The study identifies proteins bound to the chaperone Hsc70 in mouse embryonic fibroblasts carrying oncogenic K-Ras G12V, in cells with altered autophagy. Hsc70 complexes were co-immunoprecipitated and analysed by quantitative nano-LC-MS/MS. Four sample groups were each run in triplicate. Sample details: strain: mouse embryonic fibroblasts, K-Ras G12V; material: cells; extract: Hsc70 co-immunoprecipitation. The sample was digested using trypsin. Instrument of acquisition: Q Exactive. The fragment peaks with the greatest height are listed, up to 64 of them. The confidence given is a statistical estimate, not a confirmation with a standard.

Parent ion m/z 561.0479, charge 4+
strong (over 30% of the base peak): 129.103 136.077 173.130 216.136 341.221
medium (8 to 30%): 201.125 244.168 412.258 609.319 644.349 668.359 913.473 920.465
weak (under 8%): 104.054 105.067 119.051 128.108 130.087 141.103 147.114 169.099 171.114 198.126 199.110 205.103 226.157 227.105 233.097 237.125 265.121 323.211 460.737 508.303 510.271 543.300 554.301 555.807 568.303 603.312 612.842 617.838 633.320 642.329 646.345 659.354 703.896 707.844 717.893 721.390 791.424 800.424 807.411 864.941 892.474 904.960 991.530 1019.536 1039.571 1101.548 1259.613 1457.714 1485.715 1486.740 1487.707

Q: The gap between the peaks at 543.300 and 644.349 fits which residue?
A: The spacing comes out at 101.049. That corresponds to threonine (T), residue mass 101.048.

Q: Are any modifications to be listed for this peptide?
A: Nope.

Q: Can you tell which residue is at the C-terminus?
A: Lysine (K)

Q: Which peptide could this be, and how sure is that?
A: {"SISKPEGTPRGPQVYTMAPPK": "99%"}

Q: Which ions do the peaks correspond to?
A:
173.130,a2
341.221,y3
129.103,y1-H2O
136.077,imm. Y
216.136,internal SK
244.168,y2
913.473,y17²⁺
668.359,b13²⁺
201.125,b2
644.349,y6
412.258,y4
609.319,y17³⁺
717.893,b14²⁺
800.424,b8
199.110,internal TP
226.157,y2-H2O
198.126,internal SK-H2O
807.411,y7
147.114,y1
323.211,y3-H2O
721.390,y13²⁺
543.300,y5
227.105,internal PE
791.424,y15-H2O²⁺
864.941,y16²⁺
104.054,imm. M
141.103,internal AP-CO
659.354,b13-H2O²⁺
205.103,internal TM-CO
169.099,internal AP
237.125,internal YT-CO
555.807,b11²⁺
130.087,y1-NH3
265.121,internal YT
904.960,y17-NH3²⁺
171.114,y3²⁺
233.097,internal TM

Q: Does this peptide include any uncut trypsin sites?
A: 1: after R10.

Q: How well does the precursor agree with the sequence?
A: Referenced to the computed m/z of 561.0479, the error is +0.1 ppm.

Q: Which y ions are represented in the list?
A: y1, y2, y3, y4, y5, y6, y7, y13, y16 and y17.

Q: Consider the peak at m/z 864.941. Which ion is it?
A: Assignment for m/z 864.941: y16²⁺, i.e. the last 16 residues (EGTPRGPQVYTMAPPK), charge 2+.